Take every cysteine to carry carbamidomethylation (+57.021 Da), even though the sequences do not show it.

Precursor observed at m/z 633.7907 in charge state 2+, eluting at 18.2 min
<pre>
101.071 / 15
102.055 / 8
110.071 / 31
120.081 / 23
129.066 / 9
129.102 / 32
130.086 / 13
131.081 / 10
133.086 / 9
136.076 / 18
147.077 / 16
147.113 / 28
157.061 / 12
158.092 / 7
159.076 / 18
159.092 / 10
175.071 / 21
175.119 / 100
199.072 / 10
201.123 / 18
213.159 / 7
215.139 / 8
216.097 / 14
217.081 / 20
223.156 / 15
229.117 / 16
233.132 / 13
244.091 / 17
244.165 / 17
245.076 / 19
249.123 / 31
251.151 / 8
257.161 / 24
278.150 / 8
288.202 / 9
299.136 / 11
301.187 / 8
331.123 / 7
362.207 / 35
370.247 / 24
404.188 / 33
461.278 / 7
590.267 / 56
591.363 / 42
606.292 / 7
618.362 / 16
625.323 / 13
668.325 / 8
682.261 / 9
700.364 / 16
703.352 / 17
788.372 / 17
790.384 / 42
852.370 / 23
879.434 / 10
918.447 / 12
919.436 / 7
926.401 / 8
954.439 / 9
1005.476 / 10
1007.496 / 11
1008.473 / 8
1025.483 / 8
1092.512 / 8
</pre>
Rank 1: SSSSQSIWGGDR
Posterior probability: 99%
Calculated monoisotopic mass: 1265.5636 Da
Explained intensity: 34%
Fragment assignments:
m/z 175.119: y1
m/z 590.267: y5
m/z 790.384: y7
m/z 404.188: y4
m/z 175.071: b2
m/z 244.091: b3-H2O
m/z 703.352: y6
m/z 147.077: a2
m/z 101.071: imm Q
m/z 157.061: b2-H2O
m/z 918.447: y8
m/z 159.092: imm W
m/z 1005.476: y9
m/z 1092.512: y10
m/z 158.092: y1-NH3
m/z 331.123: b4-H2O

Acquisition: The origin of the sample is Arabidopsis thaliana. Sample conditions: material: anthers; time: flower stage 12-15; genotype: QQS overexpression (35S:QQS-Flag); extract: anti-FLAG immunoprecipitation. Proteins were proteolysed with trypsin. Measured on LTQ (HCD).